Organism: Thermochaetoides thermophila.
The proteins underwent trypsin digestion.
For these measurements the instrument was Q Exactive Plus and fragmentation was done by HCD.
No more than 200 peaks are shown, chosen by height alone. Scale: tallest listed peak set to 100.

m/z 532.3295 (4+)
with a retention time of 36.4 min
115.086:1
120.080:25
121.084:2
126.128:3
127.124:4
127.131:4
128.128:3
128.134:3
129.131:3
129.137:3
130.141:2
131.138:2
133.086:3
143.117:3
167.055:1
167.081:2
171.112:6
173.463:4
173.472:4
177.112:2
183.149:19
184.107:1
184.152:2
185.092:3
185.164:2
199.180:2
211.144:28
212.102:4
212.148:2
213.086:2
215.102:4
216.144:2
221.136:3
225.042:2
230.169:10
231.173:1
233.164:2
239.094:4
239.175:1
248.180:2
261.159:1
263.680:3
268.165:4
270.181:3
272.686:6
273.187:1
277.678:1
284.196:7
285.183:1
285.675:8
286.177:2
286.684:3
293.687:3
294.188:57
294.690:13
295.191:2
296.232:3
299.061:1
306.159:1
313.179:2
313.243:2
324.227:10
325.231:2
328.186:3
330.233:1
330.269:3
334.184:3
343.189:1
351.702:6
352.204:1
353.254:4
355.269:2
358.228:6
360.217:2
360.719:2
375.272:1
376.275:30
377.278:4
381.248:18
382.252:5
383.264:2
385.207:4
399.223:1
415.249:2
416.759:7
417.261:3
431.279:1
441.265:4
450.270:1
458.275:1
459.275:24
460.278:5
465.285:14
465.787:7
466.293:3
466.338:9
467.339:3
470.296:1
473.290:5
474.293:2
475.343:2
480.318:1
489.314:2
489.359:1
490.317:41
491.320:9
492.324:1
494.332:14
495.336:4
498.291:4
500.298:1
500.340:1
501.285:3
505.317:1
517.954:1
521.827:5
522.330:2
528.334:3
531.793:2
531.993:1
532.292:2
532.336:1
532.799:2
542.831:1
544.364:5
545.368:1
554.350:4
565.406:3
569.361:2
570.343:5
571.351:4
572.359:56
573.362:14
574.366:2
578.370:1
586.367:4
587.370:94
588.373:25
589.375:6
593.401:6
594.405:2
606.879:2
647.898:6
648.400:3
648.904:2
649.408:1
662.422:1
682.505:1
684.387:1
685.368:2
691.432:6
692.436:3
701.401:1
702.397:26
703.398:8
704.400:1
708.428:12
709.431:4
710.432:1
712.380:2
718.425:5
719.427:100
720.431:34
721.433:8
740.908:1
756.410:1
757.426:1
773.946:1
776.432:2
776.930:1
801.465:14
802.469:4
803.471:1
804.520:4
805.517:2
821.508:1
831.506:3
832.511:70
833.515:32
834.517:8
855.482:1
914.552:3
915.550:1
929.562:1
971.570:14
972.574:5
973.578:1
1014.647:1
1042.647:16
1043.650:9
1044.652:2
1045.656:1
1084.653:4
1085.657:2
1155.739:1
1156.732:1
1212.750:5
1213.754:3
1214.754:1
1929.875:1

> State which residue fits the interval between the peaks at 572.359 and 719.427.
The gap is 147.068, which matches phenylalanine (F), residue mass 147.068.

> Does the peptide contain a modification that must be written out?
Yes, this peptide carries a TMT 6/10/11-plex tag on the N-terminus and a TMT 6/10/11-plex tag on K15.

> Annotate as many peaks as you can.
376.28 y1 +K[TMT6plex], 490.32 y2 +N, 587.37 y3 +P, 294.19 y3^2+, 702.40 y4 +D, 351.70 y4^2+, 801.47 y5 +V, 914.55 y6 +L, 971.57 y7 +G, 1084.65 y8 +I, 542.83 y8^2+, 647.90 y10^2+ +PL, 358.23 b1 +[TMT6plex]-Q, 459.28 b2 +T, 572.36 b3 +I, 719.43 b4 +F, 832.51 b5 +L, 929.56 b6 +P, 1042.65 b7 +L, 1155.74 b8 +I, 1212.75 b9 +G, 473.29 y2-NH3, 569.36 y3-H2O, 570.34 y3-NH3, 285.68 y3-NH3^2+, 684.39 y4-H2O, 685.37 y4-NH3, 343.19 y4-NH3^2+, 441.27 b2-H2O, 554.35 b3-H2O, 330.23 a1, 431.28 a2, 544.36 a3, 691.43 a4, 804.52 a5, 1014.65 a7, 143.12 int. IG-CO, 171.11 int. IG, 183.15 int. LP-CO, 184.11 int. PN-CO, 185.09 int. DP-CO, 211.14 int. LP, 212.10 int. PN, 213.09 int. DP, 215.10 int. VD, 233.16 int. IF-CO, 261.16 int. IF, 270.18 int. GLV, 284.20 int. LIG, 324.23 int. LPL, 328.19 int. LVD, 381.25 int. PLIG, 383.26 int. IGLV, 385.21 int. GLVD, 494.33 int. PLIGL, 593.40 int. PLIGLV, 120.08 imm F, 230.17 cleaved tag, 126.13 reporter ion, 127.12 reporter ion, 127.13 reporter ion, 128.13 reporter ion, 128.13 reporter ion, 129.13 reporter ion, 129.14 reporter ion, 130.14 reporter ion, 131.14 reporter ion, 121.08 imm F isotope, 184.15 int. LP-CO isotope, 212.15 int. LP isotope, 231.17 cleaved tag isotope, 286.18 y3-NH3^2+ isotope, 294.69 y3^2+ isotope, 295.19 y3^2+ 2nd isotope, 325.23 int. LPL isotope, 352.20 y4^2+ isotope, 377.28 y1 isotope, 382.25 int. PLIG isotope, 460.28 b2 isotope, 474.29 y2-NH3 isotope, 491.32 y2 isotope, 492.32 y2 2nd isotope, 495.34 int. PLIGL isotope, 545.37 a3 isotope, 571.35 y3-NH3 isotope, 573.36 b3 isotope, 574.37 b3 2nd isotope, 588.37 y3 isotope, 589.38 y3 2nd isotope, 594.41 int. PLIGLV isotope, 648.40 y10^2+ isotope, 648.90 y10^2+ 2nd isotope, 649.41 y10^2+ 3rd isotope, 692.44 a4 isotope, 703.40 y4 isotope, 704.40 y4 2nd isotope, 720.43 b4 isotope, 721.43 b4 2nd isotope, 802.47 y5 isotope, 803.47 y5 2nd isotope, 805.52 a5 isotope, 833.52 b5 isotope, 834.52 b5 2nd isotope, 915.55 y6 isotope, 972.57 y7 isotope, 973.58 y7 2nd isotope, 1043.65 b7 isotope, 1044.65 b7 2nd isotope, 1045.66 b7 3rd isotope, 1085.66 y8 isotope, 1213.75 b9 isotope, 1214.75 b9 2nd isotope

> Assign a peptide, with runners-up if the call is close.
{"[TMT6plex]-QTIFLPLIGLVDPNK[TMT6plex]": 0.99}

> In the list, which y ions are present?
y1, y2, y3, y4, y5, y6, y7, y8 and y10.

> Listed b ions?
b1, b2, b3, b4, b5, b6, b7, b8 and b9.

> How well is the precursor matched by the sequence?
Referenced to the computed m/z of 532.3302, the error is -1.3 ppm.

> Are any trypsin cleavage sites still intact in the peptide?
None were missed.